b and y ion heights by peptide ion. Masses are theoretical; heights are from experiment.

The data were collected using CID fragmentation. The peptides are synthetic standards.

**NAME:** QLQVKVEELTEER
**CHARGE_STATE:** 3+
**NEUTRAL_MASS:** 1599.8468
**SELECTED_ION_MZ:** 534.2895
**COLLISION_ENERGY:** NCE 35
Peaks
175.119 11.7 (y1); 217.106 1.0 (y3(2+))
242.150 9.1 (b2); 267.630 10.4 (y4(2+))
299.190 0.6 (b5(2+)); 304.162 75.7 (y2)
324.172 11.7 (y5(2+)); 348.724 1.5 (b6(2+))
370.208 4.8 (b3); 388.693 4.5 (y6(2+))
413.245 5.3 (b7(2+)); 433.204 41.3 (y3)
453.214 12.1 (y7(2+)); 469.277 20.5 (b4)
477.766 3.1 (b8(2+)); 502.748 13.9 (y8(2+))
534.252 5.8 (y4); 534.308 5.8 (b9(2+))
566.796 54.7 (y9(2+)); 584.832 10.3 (b10(2+))
597.372 0.9 (b5); 616.330 37.8 (y10(2+))
647.336 100.0 (y5); 649.354 6.4 (b11(2+))
680.359 68.1 (y11(2+)); 696.440 3.8 (b6)
736.901 7.1 (y12(2+)); 776.378 19.4 (y6)
825.483 1.7 (b7); 905.421 5.7 (y7)
954.525 1.7 (b8); 1004.490 0.9 (y8)
1067.609 0.5 (b9); 1132.584 0.1 (y9)
1168.657 0.1 (b10)
//

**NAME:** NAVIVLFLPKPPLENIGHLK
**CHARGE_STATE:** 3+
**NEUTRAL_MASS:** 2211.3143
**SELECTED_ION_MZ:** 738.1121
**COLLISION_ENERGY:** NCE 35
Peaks
260.197 0.8 (y2); 284.184 1.0 (y5(2+))
285.156 18.1 (b3); 341.206 1.2 (y6(2+))
397.256 1.3 (y3); 398.240 11.0 (b4)
454.277 1.5 (y4); 462.269 3.3 (y8(2+))
497.308 11.2 (b5); 548.350 7.6 (b10(2+))
567.361 1.1 (y5); 596.876 2.0 (b11(2+))
610.392 12.6 (b6); 623.369 4.6 (y11(2+))
645.403 2.1 (b12(2+)); 671.896 43.9 (y12(2+))
681.404 4.5 (y6); 701.945 4.5 (b13(2+))
728.438 44.4 (y13(2+)); 757.461 8.3 (b7)
766.466 2.9 (b14(2+)); 801.972 100.0 (y14(2+))
810.447 1.5 (y7); 823.487 2.4 (b15(2+))
858.514 61.2 (y15(2+)); 870.545 15.4 (b8)
880.029 2.7 (b16(2+)); 908.048 88.1 (y16(2+))
908.540 88.1 (b17(2+)); 923.531 2.1 (y8)
967.598 2.6 (b9); 977.070 6.4 (b18(2+))
1020.584 4.3 (y9); 1033.612 5.3 (b19(2+))
1049.643 2.6 (y19(2+)); 1095.693 4.4 (b10)
1117.636 7.1 (y10); 1192.745 0.3 (b11)
1245.731 0.2 (y11); 1342.784 0.7 (y12)
1402.882 0.1 (b13); 1455.868 0.1 (y13)
1531.925 0.1 (b14); 1602.937 0.1 (y14)
//

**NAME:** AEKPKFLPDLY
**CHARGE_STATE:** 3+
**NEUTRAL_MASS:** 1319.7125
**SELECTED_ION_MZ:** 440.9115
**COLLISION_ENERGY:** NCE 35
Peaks
165.095 6.1 (b3(2+)); 182.081 23.8 (y1)
201.087 3.0 (b2); 277.668 0.2 (b5(2+))
295.165 2.6 (y2); 329.182 0.8 (b3)
351.203 0.3 (b6(2+)); 407.745 11.8 (b7(2+))
410.192 0.4 (y3); 426.235 2.3 (b4)
448.250 0.1 (y7(2+)); 456.271 0.5 (b8(2+))
507.245 3.0 (y4); 513.785 9.9 (b9(2+))
554.330 0.3 (b5); 560.824 0.6 (y9(2+))
570.327 100.0 (b10(2+)); 620.329 0.1 (y5)
625.345 0.1 (y10(2+)); 701.398 0.1 (b6)
767.397 0.2 (y6); 814.482 0.2 (b7)
992.545 0.1 (y8)
//

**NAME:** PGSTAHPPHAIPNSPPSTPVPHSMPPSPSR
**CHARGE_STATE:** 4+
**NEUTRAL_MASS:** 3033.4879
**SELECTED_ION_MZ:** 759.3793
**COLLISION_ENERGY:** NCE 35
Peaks
242.114 3.2 (b3); 262.151 0.6 (y2)
272.148 2.2 (y5(2+)); 276.132 1.0 (b6(2+))
294.812 0.6 (b9(3+)); 320.674 3.7 (y6(2+))
332.496 1.0 (y9(3+)); 343.161 1.3 (b4)
356.186 1.8 (b11(3+)); 359.204 2.0 (y3)
373.185 2.4 (b8(2+)); 386.195 1.9 (y7(2+))
397.869 0.9 (y11(3+)); 414.198 1.9 (b5)
426.551 5.2 (b13(3+)); 430.220 2.4 (y12(3+))
441.714 5.5 (b9(2+)); 446.236 1.6 (y4)
455.562 1.9 (b14(3+)); 463.903 2.9 (y13(3+))
477.233 27.8 (b10(2+)); 492.914 2.5 (y14(3+))
498.240 3.4 (y9(2+)); 520.264 3.9 (b16(3+))
525.265 4.3 (y15(3+)); 533.775 34.7 (b11(2+))
543.289 5.4 (y5); 546.766 19.3 (y10(2+))
549.274 0.6 (b17(3+)); 551.257 13.5 (b6)
557.615 15.4 (y16(3+)); 582.301 8.8 (b12(2+))
582.957 5.9 (b18(3+)); 586.626 7.3 (y17(3+))
596.301 4.6 (y11(2+)); 615.308 3.7 (b19(3+))
624.640 2.5 (y18(3+)); 639.323 10.1 (b13(2+))
640.341 32.2 (y6); 644.827 10.2 (y12(2+))
648.310 3.7 (b7); 648.331 3.7 (b20(3+))
656.991 84.1 (y19(3+)); 682.839 13.1 (b14(2+))
694.686 7.5 (y20(3+)); 695.351 13.3 (y13(2+))
718.365 5.0 (y21(3+)); 726.368 10.5 (b22(3+))
731.365 9.6 (b15(2+)); 745.363 8.4 (b8)
755.378 0.1 (b23(3+)); 764.051 0.2 (y22(3+))
771.382 6.1 (y7); 787.393 11.9 (y15(2+))
796.402 1.8 (y23(3+)); 799.059 7.3 (b24(3+))
828.753 28.1 (y24(3+)); 831.409 3.2 (b25(3+))
835.920 33.1 (y16(2+)); 858.414 8.6 (y8)
863.760 2.8 (b26(3+)); 874.440 16.3 (y25(3+))
879.436 19.4 (y17(2+)); 882.422 5.1 (b9)
892.771 3.3 (b27(3+)); 898.119 5.8 (y26(3+))
922.458 5.5 (b19(2+)); 936.457 7.8 (y18(2+))
953.459 9.2 (b10); 954.133 6.6 (b29(3+))
960.812 6.9 (y28(3+)); 971.992 27.8 (b20(2+))
979.819 2.7 (y29(3+)); 984.983 62.3 (y19(2+))
995.473 3.7 (y9); 1020.518 2.5 (b21(2+))
1041.526 6.0 (y20(2+)); 1066.543 100.0 (b11)
1089.048 1.1 (b22(2+)); 1092.526 8.8 (y10)
1132.564 1.6 (b23(2+)); 1145.573 2.3 (y22(2+))
1163.596 0.5 (b12); 1191.594 0.5 (y11)
1194.100 1.0 (y23(2+)); 1198.084 1.3 (b24(2+))
1246.611 1.1 (b25(2+)); 1277.639 1.0 (b13)
1288.647 2.5 (y12); 1311.156 1.9 (y25(2+))
1338.653 0.2 (b27(2+)); 1346.674 1.2 (y26(2+))
1364.671 1.9 (b14); 1387.179 0.1 (b28(2+))
1389.694 0.2 (y13); 1573.779 0.2 (y15)
//

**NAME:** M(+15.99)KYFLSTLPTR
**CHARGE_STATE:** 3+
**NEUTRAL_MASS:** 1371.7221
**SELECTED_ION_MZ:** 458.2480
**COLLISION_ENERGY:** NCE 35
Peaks
175.119 9.3 (y1); 187.113 10.2 (y3(2+))
220.104 1.0 (b3(2+)); 276.138 5.8 (b2)
276.167 5.8 (y2); 294.179 6.5 (y5(2+))
337.695 12.8 (y6(2+)); 350.180 12.6 (b5(2+))
373.219 99.7 (y3); 393.696 17.0 (b6(2+))
394.237 17.3 (y7(2+)); 439.201 100.0 (b3)
444.220 34.2 (b7(2+)); 486.303 23.0 (y4)
500.762 75.0 (b8(2+)); 549.289 15.3 (b9(2+))
549.303 15.3 (y9(2+)); 586.269 26.3 (b4)
587.351 27.8 (y5); 599.812 8.1 (b10(2+))
613.351 16.9 (y10(2+)); 674.383 12.0 (y6)
699.353 8.2 (b5); 786.385 10.0 (b6)
787.467 8.6 (y7); 887.433 4.5 (b7)
1000.517 1.7 (b8); 1097.570 0.2 (b9)
1097.599 0.2 (y9)
//

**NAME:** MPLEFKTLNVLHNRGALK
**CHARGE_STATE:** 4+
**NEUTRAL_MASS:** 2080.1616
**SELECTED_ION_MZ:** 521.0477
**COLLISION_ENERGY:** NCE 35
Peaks
147.113 0.1 (y1); 182.124 0.1 (y5(3+))
220.138 0.1 (y6(3+)); 229.101 0.5 (b2)
260.197 0.8 (y2); 329.703 0.2 (y6(2+))
331.234 0.1 (y3); 336.542 0.1 (y9(3+))
342.185 1.5 (b3); 388.255 0.1 (y4)
398.233 1.0 (y7(2+)); 412.251 1.0 (y11(3+))
424.223 0.6 (b7(2+)); 445.933 1.7 (y12(3+))
454.775 1.5 (y8(2+)); 471.227 2.5 (b4)
475.264 0.4 (b12(3+)); 480.765 0.7 (b8(2+))
488.632 40.2 (y13(3+)); 504.309 2.9 (y9(2+))
513.278 1.0 (b13(3+)); 537.654 7.2 (y14(3+))
537.786 7.2 (b9(2+)); 544.357 0.9 (y5)
561.331 4.4 (y10(2+)); 565.312 0.6 (b14(3+))
580.669 5.0 (y15(3+)); 584.319 0.4 (b15(3+))
587.320 0.8 (b10(2+)); 607.998 5.6 (b16(3+))
618.296 10.2 (b5); 618.363 10.2 (y16(3+))
645.693 5.7 (b17(3+)); 650.714 100.0 (y17(3+))
658.399 2.0 (y6); 668.396 4.6 (y12(2+))
712.392 0.4 (b12(2+)); 732.444 2.7 (y13(2+))
746.391 1.2 (b6); 795.458 0.8 (y7)
805.978 3.0 (y14(2+)); 847.438 0.1 (b7)
847.464 0.1 (b14(2+)); 870.499 2.8 (y15(2+))
908.542 0.1 (y8); 911.493 1.3 (b16(2+))
927.041 0.7 (y16(2+)); 1173.634 0.1 (b10)
1335.786 0.1 (y12)
//

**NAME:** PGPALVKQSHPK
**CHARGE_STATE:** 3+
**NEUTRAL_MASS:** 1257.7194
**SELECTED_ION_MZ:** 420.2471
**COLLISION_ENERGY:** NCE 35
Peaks
147.113 2.7 (y1); 155.081 12.6 (b2)
191.116 0.7 (y3(2+)); 234.632 0.1 (y4(2+))
244.166 50.3 (y2); 252.134 1.8 (b3)
298.661 5.0 (y5(2+)); 323.171 12.4 (b4)
332.213 0.9 (b7(2+)); 362.709 23.2 (y6(2+))
381.224 5.7 (y3); 396.242 5.5 (b8(2+))
412.243 14.0 (y7(2+)); 436.255 30.4 (b5)
439.758 1.0 (b9(2+)); 468.257 20.8 (y4)
504.303 4.8 (y9(2+)); 508.288 90.8 (b10(2+))
535.324 32.6 (b6); 552.830 100.0 (y10(2+))
581.341 87.8 (y11(2+)); 596.315 31.3 (y5)
663.419 9.2 (b7); 724.410 11.2 (y6)
823.478 5.4 (y7); 878.509 0.9 (b9)
936.562 0.8 (y8); 1007.600 0.1 (y9)
1015.568 0.8 (b10)
//

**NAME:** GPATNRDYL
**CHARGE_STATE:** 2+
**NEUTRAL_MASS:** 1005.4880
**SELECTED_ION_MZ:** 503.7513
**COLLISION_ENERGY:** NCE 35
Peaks
155.081 10.7 (b2); 226.119 24.1 (b3)
295.165 25.5 (y2); 299.159 4.1 (b6(2+))
327.166 13.3 (b4); 340.672 0.4 (y5(2+))
356.672 4.4 (b7(2+)); 391.196 2.9 (y6(2+))
410.192 3.9 (y3); 426.714 4.9 (y7(2+))
438.204 100.0 (b8(2+)); 441.209 2.6 (b5)
475.241 26.5 (y8(2+)); 566.293 9.3 (y4)
597.310 16.3 (b6); 680.336 44.9 (y5)
712.337 38.2 (b7); 781.384 71.6 (y6)
852.421 38.7 (y7); 875.401 33.4 (b8)
949.474 0.1 (y8)
//